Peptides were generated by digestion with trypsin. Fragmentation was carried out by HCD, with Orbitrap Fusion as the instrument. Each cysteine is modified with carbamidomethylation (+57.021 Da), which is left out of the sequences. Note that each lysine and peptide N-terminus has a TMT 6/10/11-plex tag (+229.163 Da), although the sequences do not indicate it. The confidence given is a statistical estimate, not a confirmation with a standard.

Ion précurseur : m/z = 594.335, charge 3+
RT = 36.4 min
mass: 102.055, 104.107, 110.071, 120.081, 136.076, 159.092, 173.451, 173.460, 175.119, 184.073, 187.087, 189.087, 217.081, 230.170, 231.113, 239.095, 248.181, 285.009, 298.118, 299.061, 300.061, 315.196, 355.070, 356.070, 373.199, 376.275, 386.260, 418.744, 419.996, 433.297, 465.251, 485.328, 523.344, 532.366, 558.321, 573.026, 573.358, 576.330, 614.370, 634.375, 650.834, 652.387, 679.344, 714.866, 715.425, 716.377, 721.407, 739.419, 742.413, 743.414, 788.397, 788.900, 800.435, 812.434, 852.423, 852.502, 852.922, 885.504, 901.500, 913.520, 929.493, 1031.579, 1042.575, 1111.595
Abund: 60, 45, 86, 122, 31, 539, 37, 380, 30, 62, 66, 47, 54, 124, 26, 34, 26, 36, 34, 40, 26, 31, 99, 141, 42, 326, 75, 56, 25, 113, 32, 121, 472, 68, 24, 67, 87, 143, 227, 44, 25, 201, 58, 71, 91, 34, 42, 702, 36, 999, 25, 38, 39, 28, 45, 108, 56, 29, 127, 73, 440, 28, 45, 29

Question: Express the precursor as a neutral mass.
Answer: 1779.983 Da, i.e. (m/z − 1.00728) × 3.

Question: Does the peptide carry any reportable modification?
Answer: No, nothing to report.

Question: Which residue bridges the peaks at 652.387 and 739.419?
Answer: A gap of 87.032 fits serine (S), residue mass 87.032.

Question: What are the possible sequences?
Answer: GVVEEWLSEFK, 0.99

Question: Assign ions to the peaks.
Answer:
376.275: y1
523.344: y2
652.387: y3
739.419: y4
852.502: y5
386.260: b2
485.328: b3
614.370: b4
743.414: b5
929.493: b6
1042.575: b7
634.375: y3-H2O
721.407: y4-H2O
1111.595: b8-H2O
901.500: a6
189.087: internal SE-CO
217.081: internal SE
102.055: immonium E
120.081: immonium F
159.092: immonium W
230.170: intact tag

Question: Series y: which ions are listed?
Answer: y1, y2, y3, y4 and y5.

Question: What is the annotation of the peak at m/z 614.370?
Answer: What appears at m/z 614.370 is b4, namely the first 4 residues (GVVE), charge 1+.

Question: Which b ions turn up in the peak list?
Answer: b2, b3, b4, b5, b6 and b7.